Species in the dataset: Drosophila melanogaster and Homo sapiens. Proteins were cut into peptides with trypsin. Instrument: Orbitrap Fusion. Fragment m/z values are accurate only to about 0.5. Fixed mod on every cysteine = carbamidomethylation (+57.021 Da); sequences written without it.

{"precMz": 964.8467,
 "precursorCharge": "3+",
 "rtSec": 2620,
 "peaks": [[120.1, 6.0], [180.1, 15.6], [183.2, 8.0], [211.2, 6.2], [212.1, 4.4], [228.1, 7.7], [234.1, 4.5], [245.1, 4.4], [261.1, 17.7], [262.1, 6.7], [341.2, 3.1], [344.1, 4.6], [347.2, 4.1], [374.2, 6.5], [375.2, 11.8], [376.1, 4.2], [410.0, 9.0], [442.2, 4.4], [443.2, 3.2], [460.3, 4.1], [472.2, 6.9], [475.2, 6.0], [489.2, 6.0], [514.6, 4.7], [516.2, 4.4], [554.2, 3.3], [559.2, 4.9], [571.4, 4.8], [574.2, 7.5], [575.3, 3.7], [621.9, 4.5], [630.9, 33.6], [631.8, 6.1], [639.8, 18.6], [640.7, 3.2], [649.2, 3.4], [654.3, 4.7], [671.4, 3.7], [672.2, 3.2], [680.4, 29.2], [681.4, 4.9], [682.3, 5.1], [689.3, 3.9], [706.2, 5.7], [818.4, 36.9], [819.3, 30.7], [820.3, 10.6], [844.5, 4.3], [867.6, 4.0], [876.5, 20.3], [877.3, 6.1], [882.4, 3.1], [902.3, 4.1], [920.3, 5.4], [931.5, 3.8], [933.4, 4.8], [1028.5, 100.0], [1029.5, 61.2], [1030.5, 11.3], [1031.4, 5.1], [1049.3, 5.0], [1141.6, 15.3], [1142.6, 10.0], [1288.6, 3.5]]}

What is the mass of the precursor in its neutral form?
2891.518 Da, found by subtracting 1.00728 from the m/z and multiplying the difference by 3.

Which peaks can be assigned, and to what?
347.2 y3; 475.2 y4; 574.2 y5; 818.4 y7; 931.5 y8; 1028.5 y9; 1141.6 y10; 571.4 y10(2+); 1288.6 y11; 261.1 b2; 374.2 b3; 489.2 b4; 649.2 b5; 706.2 b6; 920.3 b8; 1049.3 b9; 639.8 b11(2+); 689.3 b12(2+); 876.5 b15(2+); 902.3 b8-H2O; 680.4 b12-H2O(2+); 410.0 y7(2+) or b7(2+); 120.1 imm F; 575.3 y5 13C; 1029.5 y9 13C; 1142.6 y10 13C

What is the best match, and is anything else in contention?
* IM[Oxidation]LDCGLTEQTVLNFLPLPFVQSLK | near certain, 99%

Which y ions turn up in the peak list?
y3, y4, y5, y7, y8, y9, y10 and y11.